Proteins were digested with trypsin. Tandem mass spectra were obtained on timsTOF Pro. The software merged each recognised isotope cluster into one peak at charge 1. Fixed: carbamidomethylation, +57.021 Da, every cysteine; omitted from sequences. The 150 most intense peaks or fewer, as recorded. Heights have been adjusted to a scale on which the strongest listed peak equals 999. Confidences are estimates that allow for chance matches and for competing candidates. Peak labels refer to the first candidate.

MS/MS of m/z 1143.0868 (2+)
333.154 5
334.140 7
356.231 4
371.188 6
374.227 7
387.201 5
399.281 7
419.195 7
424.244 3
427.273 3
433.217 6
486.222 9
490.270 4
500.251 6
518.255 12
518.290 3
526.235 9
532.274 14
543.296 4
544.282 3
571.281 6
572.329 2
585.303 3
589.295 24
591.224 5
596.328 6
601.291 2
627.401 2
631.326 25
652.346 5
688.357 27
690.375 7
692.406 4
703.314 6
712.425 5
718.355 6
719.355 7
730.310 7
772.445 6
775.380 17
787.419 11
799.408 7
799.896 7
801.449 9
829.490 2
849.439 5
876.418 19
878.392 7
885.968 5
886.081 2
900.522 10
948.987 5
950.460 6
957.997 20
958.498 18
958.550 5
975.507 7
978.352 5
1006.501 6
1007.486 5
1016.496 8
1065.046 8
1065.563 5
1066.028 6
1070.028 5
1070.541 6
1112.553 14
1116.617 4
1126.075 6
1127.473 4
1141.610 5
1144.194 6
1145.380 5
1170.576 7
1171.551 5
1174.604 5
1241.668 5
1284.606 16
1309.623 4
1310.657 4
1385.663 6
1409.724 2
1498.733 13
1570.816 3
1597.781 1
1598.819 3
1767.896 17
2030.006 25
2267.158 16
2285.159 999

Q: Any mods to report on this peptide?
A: Yes, list deamidation on N4.

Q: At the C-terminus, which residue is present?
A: Lysine, written K.

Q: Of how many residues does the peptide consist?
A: It has 23 residues.

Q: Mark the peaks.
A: y6 (631.33) | y7 (718.36) | y8 (775.38) | y9 (876.42) | y10 (975.51) | y11 (1112.55) | y13 (1284.61) | y14 (1385.66) | y15 (1498.73) | y16 (1597.78) | y16^2+ (799.41) | y18 (1767.90) | y19^2+ (958.00) | y20 (2030.01) | y21^2+ (1065.05) | b4 (371.19) | b5 (518.26) | b6 (589.30) | b7 (688.36) | b9 (900.52) | b11 (1116.62) | b13 (1310.66) | b14 (1409.72) | b22^2+ (1070.03) | y4-18 (356.23) | y19-18^2+ (948.99) | y20-18^2+ (1006.50) | b5-18 (500.25) | b6-18 (571.28) | a5 (490.27) | p (2285.16) | y19^2+ M+1 (958.50)

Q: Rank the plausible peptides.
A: GVVN(deam)FAVVITDGHVTGSPCGGIK
Confidence: 98%

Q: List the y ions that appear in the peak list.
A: y6, y7, y8, y9, y10, y11, y13, y14, y15, y16, y18, y19, y20 and y21.